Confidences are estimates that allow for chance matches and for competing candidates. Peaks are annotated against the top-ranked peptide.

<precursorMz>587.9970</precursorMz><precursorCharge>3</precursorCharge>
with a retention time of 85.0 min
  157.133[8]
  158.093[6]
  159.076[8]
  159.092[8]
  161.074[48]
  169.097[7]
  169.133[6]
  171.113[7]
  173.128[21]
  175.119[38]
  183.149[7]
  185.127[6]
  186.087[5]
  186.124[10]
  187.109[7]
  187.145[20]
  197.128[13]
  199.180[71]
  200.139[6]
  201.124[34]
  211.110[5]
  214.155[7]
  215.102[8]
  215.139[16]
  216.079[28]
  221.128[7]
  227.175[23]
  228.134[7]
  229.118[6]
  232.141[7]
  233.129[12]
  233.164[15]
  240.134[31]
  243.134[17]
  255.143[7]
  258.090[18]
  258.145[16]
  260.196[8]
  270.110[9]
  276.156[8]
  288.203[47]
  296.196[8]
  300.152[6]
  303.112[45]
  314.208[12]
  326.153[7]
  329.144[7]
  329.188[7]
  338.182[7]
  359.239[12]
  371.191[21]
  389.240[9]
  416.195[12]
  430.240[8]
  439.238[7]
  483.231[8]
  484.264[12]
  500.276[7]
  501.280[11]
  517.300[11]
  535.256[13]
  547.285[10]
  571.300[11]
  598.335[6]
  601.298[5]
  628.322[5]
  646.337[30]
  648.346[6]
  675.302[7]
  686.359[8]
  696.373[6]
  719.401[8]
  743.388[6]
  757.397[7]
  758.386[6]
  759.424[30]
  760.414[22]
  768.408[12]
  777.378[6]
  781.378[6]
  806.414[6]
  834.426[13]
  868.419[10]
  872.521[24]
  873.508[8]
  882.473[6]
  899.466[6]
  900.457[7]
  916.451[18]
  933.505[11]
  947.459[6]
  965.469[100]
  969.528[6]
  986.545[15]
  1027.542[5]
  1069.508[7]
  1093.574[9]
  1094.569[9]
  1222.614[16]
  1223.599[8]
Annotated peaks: 175.119 = y1 | 359.239 = y3 | 781.378 = y7 | 868.419 = y8 | 965.469 = y9 | 483.231 = y9++ | 1093.574 = y10 | 547.285 = y10++ | 1222.614 = y11 | 768.408 = y14++ | 227.175 = b2 | 314.208 = b3 | 158.093 = y1-NH3 | 947.459 = y9-H2O | 296.196 = b3-H2O | 199.180 = a2 | 329.144 = internal PSSG | 1094.569 = y10 isotope
Sequence: LISLIEKPSSGYDLAR
Chance of being right: 99%
Next best: nothing close
Modified residues: none
Chemical formula: C79H132N20O25
Cleavages seen: 9 of 15
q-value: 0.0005
Source protein: Transcriptional regulator, PadR-like family (Rmet_3673, Q1LH31)
Location: 8-23
Species: Cupriavidus metallidurans

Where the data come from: Derived from Cupriavidus metallidurans CH34. The sample: medium: Tris-buffered mineral salt medium with sodium gluconate. Digestion was done with trypsin. Data were collected with HCD fragmentation on Orbitrap Exploris 480.